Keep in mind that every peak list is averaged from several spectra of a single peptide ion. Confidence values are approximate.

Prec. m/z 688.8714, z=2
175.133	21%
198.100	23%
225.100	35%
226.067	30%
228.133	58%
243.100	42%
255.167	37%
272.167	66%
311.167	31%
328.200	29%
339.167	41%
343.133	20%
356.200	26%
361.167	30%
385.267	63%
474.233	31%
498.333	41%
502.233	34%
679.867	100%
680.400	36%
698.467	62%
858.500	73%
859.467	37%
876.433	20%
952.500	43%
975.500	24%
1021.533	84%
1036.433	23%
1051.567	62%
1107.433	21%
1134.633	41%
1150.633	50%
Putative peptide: QNIYC(+57.02)SLILPR, probability 0.99
PTMs: carbamidomethylation on C5
Explained intensity: 62%
Backbone bonds with an ion: 7 of 10
Source protein: Coiled-coil domain-containing protein 127 (Ccdc127, Q6PEB9)
Organism: Rattus norvegicus
Order not shown by the fragments: Q1-N2, S6-L7, P10-R11
Annotation:
b(2)-H2O	225.100
int. NI	228.133
b(2)	243.100
y(2)	272.167
a(3)	328.200
b(3)-NH3	339.167
b(3)	356.200
y(3)	385.267
int. C(+57.02)SLI	474.233
y(4)	498.333
b(4)-NH3	502.233
p-H2O^2	679.867
y(6)	698.467
y(7)	858.500
y(8)	1021.533
y(9)	1134.633

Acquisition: The specimen is from Rattus norvegicus. Note that fragmentation was by CID.